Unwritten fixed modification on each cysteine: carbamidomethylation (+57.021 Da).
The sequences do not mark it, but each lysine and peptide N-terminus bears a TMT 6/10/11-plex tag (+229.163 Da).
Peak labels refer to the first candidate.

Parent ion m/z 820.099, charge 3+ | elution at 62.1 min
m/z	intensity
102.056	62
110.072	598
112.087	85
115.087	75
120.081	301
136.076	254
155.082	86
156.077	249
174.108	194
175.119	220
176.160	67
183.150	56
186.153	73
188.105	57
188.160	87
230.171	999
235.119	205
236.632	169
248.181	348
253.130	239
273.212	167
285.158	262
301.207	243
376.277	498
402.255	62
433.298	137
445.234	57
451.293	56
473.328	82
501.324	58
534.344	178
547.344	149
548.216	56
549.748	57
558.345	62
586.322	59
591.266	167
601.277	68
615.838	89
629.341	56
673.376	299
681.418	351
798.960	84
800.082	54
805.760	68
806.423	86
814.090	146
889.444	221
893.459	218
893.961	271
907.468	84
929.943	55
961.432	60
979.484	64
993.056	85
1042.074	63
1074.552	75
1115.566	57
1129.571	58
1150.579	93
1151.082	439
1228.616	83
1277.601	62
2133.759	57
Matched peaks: 376.277: y1, 433.298: y2, 534.344: y3, 681.418: y4, 1228.616: y9, 893.459: y14++, 979.484: y16++, 301.207: b1, 402.255: b2, 501.324: b3, 558.345: b4, 673.376: b5, 1074.552: b9, 615.838: b10++, 889.444: b15++, 273.212: a1, 473.328: a3, 814.090: p-H2O+++, 548.216: int(PGMFD), 112.087: imm. R-NH3, 120.081: imm. F, 230.171: whole tag, 893.961: y14++ M+1
Peptide: ATVGDVNTSRPGMFDFTGK (almost certain, 99%)
Share of listed intensity explained: 47%
Protein's organism: Oreochromis niloticus
Observed mass: 2457.275 Da
Order taken from the database: V6-S9, P11-D15

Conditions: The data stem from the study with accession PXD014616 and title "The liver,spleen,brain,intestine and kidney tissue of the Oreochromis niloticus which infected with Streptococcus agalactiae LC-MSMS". Sample species: Oreochromis niloticus niloticus. Sample details: fraction: 5. Protein digestion was performed with trypsin. For these measurements the instrument was Q Exactive and fragmentation was done by HCD.